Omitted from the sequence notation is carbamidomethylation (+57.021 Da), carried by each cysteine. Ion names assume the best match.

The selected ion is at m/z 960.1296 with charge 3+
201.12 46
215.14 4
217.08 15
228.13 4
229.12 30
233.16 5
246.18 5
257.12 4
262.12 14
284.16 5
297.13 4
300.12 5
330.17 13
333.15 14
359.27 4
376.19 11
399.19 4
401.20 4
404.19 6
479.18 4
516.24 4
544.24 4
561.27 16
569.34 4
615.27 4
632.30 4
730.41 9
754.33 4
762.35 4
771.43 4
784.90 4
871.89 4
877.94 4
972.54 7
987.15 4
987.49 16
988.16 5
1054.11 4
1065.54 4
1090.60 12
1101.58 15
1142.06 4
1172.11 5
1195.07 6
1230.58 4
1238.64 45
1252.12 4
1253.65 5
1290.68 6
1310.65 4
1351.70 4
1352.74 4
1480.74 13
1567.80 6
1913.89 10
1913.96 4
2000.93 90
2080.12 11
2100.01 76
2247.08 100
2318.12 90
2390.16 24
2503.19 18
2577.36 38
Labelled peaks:
201.12	a(2)
217.08	int(SE)
229.12	b(2)
246.18	y(2)
257.12	int(NAA)
262.12	int(FN)
330.17	int(SEL)
333.15	int(FNA)
359.27	y(3)
376.19	b(3)
404.19	int(FNAA)
516.24	int(WSEL)
544.24	b(5)-NH3
561.27	b(5)
615.27	b(6)-NH3
632.30	b(6)
730.41	y(6)
762.35	b(7)-NH3
972.54	y(8)
1101.58	y(9)
1195.07	y(20)++
1238.64	y(10)
1252.12	y(21)++
1351.70	y(11)
1567.80	y(13)
1913.89	y(15)
2000.93	y(16)
2100.01	y(17)
2247.08	y(18)
2318.12	y(19)
2503.19	y(21)
Assignment: DLFNAAFVSCWSELHEELQNELVK (prob. 99%)
Mods: only the fixed ones; Chemical formula: C129H192N32O41S; Calculated mass: 2877.3643 Da; Mass error: +0.9 ppm; Intensity explained: 75%; Organism: Nematostella vectensis; Observed mass: 2877.367 Da; Order not fixed by the main ion series: D1-L2, C10-W11, S12-E13, E17-L18, Q19-E21, V23-K24

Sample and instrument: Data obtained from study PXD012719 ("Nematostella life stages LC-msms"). This sample is of Nematostella vectensis origin. Enzyme used for proteolysis: trypsin. The measurements were made on Q Exactive. Processing: isotope clusters collapsed and converted to charge 1; other peaks left as measured.